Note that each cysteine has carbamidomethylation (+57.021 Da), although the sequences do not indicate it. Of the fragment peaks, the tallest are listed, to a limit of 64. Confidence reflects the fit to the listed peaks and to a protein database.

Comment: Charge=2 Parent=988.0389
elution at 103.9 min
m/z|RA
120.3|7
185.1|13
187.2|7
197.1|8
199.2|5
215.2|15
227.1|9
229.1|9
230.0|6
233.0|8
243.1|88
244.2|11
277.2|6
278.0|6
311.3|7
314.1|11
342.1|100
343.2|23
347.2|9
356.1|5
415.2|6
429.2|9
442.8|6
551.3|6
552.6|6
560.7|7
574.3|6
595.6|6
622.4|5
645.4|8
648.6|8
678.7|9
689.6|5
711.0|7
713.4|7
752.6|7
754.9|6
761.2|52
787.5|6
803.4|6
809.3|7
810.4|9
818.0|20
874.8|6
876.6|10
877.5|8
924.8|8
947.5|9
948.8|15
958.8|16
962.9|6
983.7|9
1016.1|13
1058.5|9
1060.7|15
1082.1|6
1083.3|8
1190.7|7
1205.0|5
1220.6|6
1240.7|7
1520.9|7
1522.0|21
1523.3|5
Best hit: LEVLPSFELADLSDVSIK
Chance of being right: 99%
Not ruled out: n/a
Modifications: none; Theoretical neutral mass: 1974.0561 Da; Error: +3.6 ppm; Intensity explained: 44%; Cleavages seen: 8 of 17; From protein: Trigger factor (tig, A9W5F4); Protein positions: 119-136; Taxon: Methylorubrum extorquens; Measured neutral mass: 1974.063 Da
Assignments: 342.1 -> b3 | 243.1 -> b2 | 761.2 -> y7 or y14++ | 215.2 -> a2 | 1060.7 -> y10 | 314.1 -> a3 | 876.6 -> y8 | 947.5 -> y9 | 429.2 -> y4-NH3 | 347.2 -> y3 | 648.6 -> y6 | 1520.9 -> y14 | 120.3 -> immonium F

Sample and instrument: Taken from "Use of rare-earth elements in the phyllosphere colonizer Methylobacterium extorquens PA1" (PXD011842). Sample organism: Methylorubrum extorquens PA1. Experimental condition: strain: PA1; material: bacterial cells. Protease: trypsin. Instrument: Orbitrap Fusion, HCD. The fragment scans are low resolution (about ±0.5 m/z).